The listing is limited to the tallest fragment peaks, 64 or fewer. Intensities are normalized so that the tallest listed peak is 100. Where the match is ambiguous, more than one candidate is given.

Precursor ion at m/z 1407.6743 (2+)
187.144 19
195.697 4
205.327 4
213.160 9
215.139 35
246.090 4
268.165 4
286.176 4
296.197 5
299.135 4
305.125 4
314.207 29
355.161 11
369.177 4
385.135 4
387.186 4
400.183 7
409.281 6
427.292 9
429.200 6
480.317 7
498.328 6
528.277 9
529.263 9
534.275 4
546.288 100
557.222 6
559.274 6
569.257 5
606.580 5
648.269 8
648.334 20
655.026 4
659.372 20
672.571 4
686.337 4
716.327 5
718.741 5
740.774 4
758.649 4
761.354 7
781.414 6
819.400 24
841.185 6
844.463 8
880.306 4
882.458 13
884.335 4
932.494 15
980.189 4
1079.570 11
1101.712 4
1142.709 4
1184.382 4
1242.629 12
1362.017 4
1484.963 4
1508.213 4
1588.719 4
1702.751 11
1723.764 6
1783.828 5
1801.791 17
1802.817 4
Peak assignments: 546.288 (y(5)), 215.139 (b(2)), 314.207 (b(3)), 819.400 (y(7)), 659.372 (y(6)), 187.144 (a(2)), 1801.791 (y(15)), 932.494 (y(8)), 882.458 (b(9)-H2O), 1242.629 (y(10)), 427.292 (b(4)), 528.277 (y(5)-H2O), 213.160 (LV internal), 529.263 (y(5)-NH3), 480.317 (b(5)-H2O), 400.183 (PSNT internal), 429.200 (LAED internal), 498.328 (b(5)), 781.414 (b(8)-H2O), 409.281 (b(4)-H2O), 296.197 (b(3)-H2O), 534.275 (FLC(+57.02)L internal), 299.135 (PSN internal), 387.186 (DGTI internal)
Rank 1: TLVLAEDGTIVDDDDYFLC(+57.02)LPSNTK (prob. 99%)
Chemical formula: C123H192N28O45S; Precursor error: +0.8 ppm; Share of listed intensity explained: 63%; Backbone bonds with an ion: 10 of 24; Observed mass: 2813.334 Da; Order not fixed by the main ion series: T1-L2, E6-I10, V11-D15, Y16-F17, P21-K25

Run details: Source organism: Homo sapiens. Recorded for this sample: clinical group: histologically normal; time: adult; material: monocytes; extract: basic reversed-phase peptide fractionation; method: basic reversed-phase fractionation, LTQ Orbitrap Elite; fraction: 10. Note that fragmentation was by HCD.